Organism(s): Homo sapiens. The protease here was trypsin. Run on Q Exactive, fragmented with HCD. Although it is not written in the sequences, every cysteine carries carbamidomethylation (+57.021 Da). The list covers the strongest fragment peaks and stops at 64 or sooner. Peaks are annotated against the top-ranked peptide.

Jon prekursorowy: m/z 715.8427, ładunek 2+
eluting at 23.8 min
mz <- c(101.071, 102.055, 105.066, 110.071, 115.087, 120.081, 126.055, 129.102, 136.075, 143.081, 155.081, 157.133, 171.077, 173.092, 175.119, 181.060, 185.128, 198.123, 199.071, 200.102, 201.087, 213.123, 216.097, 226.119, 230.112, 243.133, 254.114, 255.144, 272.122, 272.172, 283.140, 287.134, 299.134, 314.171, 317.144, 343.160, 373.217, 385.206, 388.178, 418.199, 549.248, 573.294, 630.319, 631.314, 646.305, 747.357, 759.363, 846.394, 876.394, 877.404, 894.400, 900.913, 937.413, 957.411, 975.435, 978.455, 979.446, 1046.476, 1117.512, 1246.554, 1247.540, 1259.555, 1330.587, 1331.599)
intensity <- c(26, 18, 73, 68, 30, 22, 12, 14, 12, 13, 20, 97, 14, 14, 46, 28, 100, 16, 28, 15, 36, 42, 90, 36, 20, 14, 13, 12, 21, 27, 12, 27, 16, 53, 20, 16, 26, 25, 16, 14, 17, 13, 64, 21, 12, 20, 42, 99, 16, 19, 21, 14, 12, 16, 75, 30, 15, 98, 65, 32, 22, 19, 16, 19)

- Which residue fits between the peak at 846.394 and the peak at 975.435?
  The spacing comes out at 129.041. That corresponds to glutamate (E), residue mass 129.043.

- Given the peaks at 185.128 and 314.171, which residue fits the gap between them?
  A difference of 129.043 is observed; it matches glutamate (E), residue mass 129.043.

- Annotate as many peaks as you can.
  175.119 (y1); 272.172 (y2); 373.217 (y3); 573.294 (y5); 630.319 (y6); 759.363 (y7); 846.394 (y8); 975.435 (y9); 1046.476 (y10); 1117.512 (y11); 1246.554 (y12); 185.128 (b2); 314.171 (b3); 385.206 (b4); 255.144 (y2-NH3); 157.133 (a2); 115.087 (int AA-CO); 143.081 (int AA); 173.092 (int EA-CO); 201.087 (int EA); 243.133 (int LE); 254.114 (int EAA-H2O); 272.122 (int EAA); 102.055 (E immonium)

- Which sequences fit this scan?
  ALEAAESEGAETPR
Posterior probability: 99%

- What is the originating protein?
  V-set and immunoglobulin domain-containing protein 10-like (VSIG10L, Q86VR7), residues 342 to 355.

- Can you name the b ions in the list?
  b2, b3 and b4.

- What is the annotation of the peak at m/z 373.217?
  At m/z 373.217: y3, corresponding to the last 3 residues (TPR), charge 1+.

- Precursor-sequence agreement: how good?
  A theoretical m/z of 715.8415 puts the error at +1.6 ppm.